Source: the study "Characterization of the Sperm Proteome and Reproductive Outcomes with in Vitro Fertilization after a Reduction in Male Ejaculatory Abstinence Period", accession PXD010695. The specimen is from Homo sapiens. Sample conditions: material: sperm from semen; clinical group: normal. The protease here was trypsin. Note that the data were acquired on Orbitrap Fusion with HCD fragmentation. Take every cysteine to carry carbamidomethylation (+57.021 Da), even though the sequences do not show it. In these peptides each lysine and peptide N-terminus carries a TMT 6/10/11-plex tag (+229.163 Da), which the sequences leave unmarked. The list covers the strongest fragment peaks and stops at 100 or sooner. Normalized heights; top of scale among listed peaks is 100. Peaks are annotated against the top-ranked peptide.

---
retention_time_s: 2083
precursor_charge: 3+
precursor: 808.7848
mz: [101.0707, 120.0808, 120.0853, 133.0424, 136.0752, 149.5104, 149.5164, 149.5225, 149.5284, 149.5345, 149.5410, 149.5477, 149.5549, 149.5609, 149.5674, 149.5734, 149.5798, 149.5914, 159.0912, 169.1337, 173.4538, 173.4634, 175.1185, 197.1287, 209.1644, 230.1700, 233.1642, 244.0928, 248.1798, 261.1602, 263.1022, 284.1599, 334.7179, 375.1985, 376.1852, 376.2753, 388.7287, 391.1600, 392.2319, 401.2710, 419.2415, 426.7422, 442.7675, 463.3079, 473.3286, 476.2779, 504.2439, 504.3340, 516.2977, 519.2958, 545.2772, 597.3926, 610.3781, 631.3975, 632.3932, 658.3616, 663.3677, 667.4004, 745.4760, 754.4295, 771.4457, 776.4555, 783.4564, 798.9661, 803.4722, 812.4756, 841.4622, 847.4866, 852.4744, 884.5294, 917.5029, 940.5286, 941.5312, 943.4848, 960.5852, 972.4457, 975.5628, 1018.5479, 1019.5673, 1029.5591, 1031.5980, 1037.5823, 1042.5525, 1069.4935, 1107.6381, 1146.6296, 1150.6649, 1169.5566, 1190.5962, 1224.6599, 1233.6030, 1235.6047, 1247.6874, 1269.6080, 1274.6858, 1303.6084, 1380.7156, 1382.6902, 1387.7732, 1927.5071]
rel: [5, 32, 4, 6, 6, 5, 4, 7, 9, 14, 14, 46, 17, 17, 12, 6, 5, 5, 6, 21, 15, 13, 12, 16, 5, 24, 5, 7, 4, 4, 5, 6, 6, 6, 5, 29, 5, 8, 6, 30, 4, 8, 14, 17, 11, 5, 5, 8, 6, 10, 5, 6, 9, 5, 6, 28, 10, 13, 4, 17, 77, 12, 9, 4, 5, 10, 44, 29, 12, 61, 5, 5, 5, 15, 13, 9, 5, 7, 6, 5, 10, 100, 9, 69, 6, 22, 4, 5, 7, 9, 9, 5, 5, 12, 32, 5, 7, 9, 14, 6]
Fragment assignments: {"imm Q": 101.0707, "imm F": 120.0808, "PV-CO internal": 169.1337, "PV internal": 197.1287, "tag ion": 230.1700, "LF-CO internal": 233.1642, "DQ internal": 244.0928, "LF internal": 261.1602, "FD internal": 263.1022, "PVS internal": 284.1599, "LFD internal": 376.1852, "y1": 376.2753, "FDQ internal": 391.1600, "y2": 463.3079, "LFDQ internal": 504.2439, "y8^2": 519.2958, "b3": 545.2772, "y3": 610.3781, "b4": 658.3616, "y4": 667.4004, "y5": 754.4295, "b5": 771.4457, "y6": 841.4622, "b6": 884.5294, "y7": 940.5286, "y7+i": 941.5312, "y8-H2O": 1019.5673, "b7": 1031.5980, "y8": 1037.5823, "b8": 1146.6296, "y9": 1150.6649, "b9": 1274.6858, "b10": 1387.7732}
Best candidate: EEGLILFDQIPVSSGFSK - very strong, 99%
PTMs: only the fixed ones | Monoisotopic mass: 2423.3354 Da | Precursor error: -1.2 ppm | Matched intensity: 49% | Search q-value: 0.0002 | Species: Homo sapiens | Measured neutral mass: 2423.333 Da | Stretches of unproven order: E1-G3